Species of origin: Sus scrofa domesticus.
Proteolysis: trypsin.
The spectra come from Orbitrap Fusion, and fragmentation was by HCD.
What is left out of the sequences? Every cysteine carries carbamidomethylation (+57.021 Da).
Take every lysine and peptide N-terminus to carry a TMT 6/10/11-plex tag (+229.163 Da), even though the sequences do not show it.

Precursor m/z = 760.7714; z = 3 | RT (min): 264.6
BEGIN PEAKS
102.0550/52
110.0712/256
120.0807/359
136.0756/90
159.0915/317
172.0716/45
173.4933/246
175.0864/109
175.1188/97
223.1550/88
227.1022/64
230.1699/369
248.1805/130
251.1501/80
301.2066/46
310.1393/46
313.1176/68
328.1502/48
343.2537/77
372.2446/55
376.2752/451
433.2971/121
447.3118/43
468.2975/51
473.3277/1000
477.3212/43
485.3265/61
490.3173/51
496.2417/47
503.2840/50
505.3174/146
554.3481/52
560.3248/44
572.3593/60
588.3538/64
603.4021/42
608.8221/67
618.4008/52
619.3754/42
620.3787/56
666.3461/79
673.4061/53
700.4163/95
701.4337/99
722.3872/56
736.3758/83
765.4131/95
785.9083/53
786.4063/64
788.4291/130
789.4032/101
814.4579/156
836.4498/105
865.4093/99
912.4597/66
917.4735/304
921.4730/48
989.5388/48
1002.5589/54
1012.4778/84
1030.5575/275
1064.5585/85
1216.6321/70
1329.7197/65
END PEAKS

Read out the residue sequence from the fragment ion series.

In neutral form, the 3+ precursor at m/z 760.7714 has a mass of 2279.292 Da.

In the y series, reading runs from the C-terminus and begins at water plus a proton (19.018):
y1 376.2752: +357.2574 = K(+229.16)
y2 473.3277: +97.0525 = P
y3 588.3538: +115.0261 = D
y4 701.4337: +113.0799 = L/I
Between the last y ion and the whole peptide (MH+): 1578.87 = residues left unassigned

Here is the b series, read from the N-terminus and starting from a proton (1.007):
b1 301.2066: +300.1993 = A with the terminal +229.16
b? 560.3248: +259.1182 = a gap consistent with C(+57.02) + V, or M + Q
b? 673.4061: +113.0813 = L/I
b? 788.4291: +115.0230 = D
b? 917.4735: +129.0444 = E
b? 1030.5575: +113.0840 = L/I
b? 1216.6321: +186.0746 = W
b? 1329.7197: +113.0876 = L/I

Between the cleavages of b 1329.7197 and y 701.4337, by the precursor mass: 250.15 = a gap consistent with H + L/I

These singly charged ions give only part of the sequence: A[gap 259.1182]LDELWL[gap 250.15]LDPK. Mass does not tell L from I, so L stands for either.

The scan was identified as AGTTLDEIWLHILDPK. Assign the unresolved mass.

Gap 259.1182 -> GTT (259.117)
Gap 250.15 -> HI (250.143)
Peptide mass: 2279.293 Da (calculated).

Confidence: 99%
Assignments: 102.06 immonium E; 110.07 immonium H; 159.09 immonium W; 223.16 int(LH-CO); 230.17 whole tag; 251.15 int(LH); 301.21 b1; 376.28 y1; 473.33 y2; 560.32 b4; 588.35 y3; 673.41 b5; 701.43 y4; 788.43 b6; 917.47 b7; 1002.56 a8; 1030.56 b8; 1216.63 b9; 1329.72 b10